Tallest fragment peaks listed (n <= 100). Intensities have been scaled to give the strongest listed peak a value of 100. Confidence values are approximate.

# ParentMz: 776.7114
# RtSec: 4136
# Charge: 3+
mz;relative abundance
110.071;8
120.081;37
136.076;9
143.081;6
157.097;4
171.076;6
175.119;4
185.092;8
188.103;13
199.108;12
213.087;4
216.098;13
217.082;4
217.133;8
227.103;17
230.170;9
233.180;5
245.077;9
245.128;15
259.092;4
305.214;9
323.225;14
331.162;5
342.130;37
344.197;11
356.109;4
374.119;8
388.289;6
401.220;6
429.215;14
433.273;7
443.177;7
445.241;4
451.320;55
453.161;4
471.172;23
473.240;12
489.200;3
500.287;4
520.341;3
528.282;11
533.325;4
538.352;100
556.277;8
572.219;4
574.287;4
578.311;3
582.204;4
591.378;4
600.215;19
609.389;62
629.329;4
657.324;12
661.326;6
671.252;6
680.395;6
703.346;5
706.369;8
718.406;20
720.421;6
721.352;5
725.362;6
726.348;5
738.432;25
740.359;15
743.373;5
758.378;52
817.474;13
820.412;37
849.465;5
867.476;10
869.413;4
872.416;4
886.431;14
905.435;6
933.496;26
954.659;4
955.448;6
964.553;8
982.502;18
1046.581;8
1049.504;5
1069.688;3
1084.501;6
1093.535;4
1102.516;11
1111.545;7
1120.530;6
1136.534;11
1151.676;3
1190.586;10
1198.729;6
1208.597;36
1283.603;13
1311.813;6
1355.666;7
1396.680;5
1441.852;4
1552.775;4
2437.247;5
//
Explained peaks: y1 451.320 | y2 538.352 | y3 609.389 | y4 738.432 | y5 867.476 | y6 982.502 | y7 1111.545 | y7(2+) 556.277 | y8 1208.597 | y9 1355.666 | b2 216.098 | b7 743.373 | b8 872.416 | b10 1120.530 | y2-H2O 520.341 | y3-H2O 591.378 | y4-H2O 720.421 | y5-H2O 849.465 | y7-H2O 1093.535 | y8-H2O 1190.586 | b7-H2O 725.362 | b7-NH3 726.348 | b9-H2O 955.448 | b10-H2O 1102.516 | a2 188.103 | internal-PS-CO 157.097 | internal-PS 185.092 | internal-TP 199.108 | internal-ED-CO 217.082 | internal-PF-CO 217.133 | internal-PE 227.103 | internal-ED 245.077 | internal-PF 245.128 | internal-EE 259.092 | internal-PED 342.130 | internal-PFV 344.197 | internal-EDE-H2O 356.109 | internal-EDE 374.119 | internal-PSPF 429.215 | internal-PEDE 471.172 | internal-PFVE 473.240 | internal-FPED 489.200 | internal-PSPFV 528.282 | internal-PFVET 574.287 | internal-PEDEE 600.215 | internal-PSPFVE 657.324 | internal-PEDEEA 671.252 | internal-PFVETF 721.352 | F immonium 120.081 | cleaved tag 305.214
Assignment: NTPSPFVETFPEDEEASK[TMTpro]
Estimated confidence: very strong
Chemical formula: C97[13C]7H155N21[15N]2O37
Calculated monoisotopic mass: 2327.1130 Da
Precursor mass error: -0.3 ppm
Intensity explained: 63%
Cleavages seen: 12 of 17
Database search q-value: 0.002
Source protein: Glutamate--cysteine ligase catalytic subunit (Gclc, P19468)
Position in protein: 212-229
Species: Rattus norvegicus
Neutral mass: 2327.112 Da

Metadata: In terms of species, the sample is from Rattus norvegicus. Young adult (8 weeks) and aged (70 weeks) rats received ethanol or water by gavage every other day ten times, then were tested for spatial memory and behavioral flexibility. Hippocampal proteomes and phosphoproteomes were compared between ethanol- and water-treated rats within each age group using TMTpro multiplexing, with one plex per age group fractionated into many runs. The proteins were cleaved with trypsin. Acquired on Q Exactive HF.